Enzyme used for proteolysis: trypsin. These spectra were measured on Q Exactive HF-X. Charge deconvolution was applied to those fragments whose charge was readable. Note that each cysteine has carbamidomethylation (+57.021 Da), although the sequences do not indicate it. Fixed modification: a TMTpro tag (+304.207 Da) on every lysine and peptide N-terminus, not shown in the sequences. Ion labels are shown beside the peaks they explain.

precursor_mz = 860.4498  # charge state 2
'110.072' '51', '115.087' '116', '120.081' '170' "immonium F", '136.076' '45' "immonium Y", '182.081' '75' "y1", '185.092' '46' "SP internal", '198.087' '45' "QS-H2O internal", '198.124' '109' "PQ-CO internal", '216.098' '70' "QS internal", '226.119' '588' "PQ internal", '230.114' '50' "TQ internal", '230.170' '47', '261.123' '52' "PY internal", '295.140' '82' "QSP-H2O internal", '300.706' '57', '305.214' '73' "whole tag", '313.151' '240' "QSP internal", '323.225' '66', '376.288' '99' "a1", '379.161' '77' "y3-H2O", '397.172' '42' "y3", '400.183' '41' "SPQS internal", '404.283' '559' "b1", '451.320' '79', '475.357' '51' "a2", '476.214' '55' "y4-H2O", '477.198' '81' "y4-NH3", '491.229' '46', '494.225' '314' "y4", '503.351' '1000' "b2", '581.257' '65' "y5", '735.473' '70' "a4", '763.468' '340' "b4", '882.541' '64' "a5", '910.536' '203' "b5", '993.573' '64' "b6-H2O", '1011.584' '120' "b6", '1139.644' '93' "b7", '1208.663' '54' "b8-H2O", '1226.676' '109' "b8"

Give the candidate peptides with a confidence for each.
VVPYFTQSPQSY, 99%

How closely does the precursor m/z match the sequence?
The deviation from the calculated m/z of 860.4493 is +0.6 ppm.

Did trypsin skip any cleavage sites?
Zero.

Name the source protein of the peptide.
Basement membrane-specific heparan sulfate proteoglycan core protein (HSPG2, A0A9F5JAX4), residues 3762 to 3773.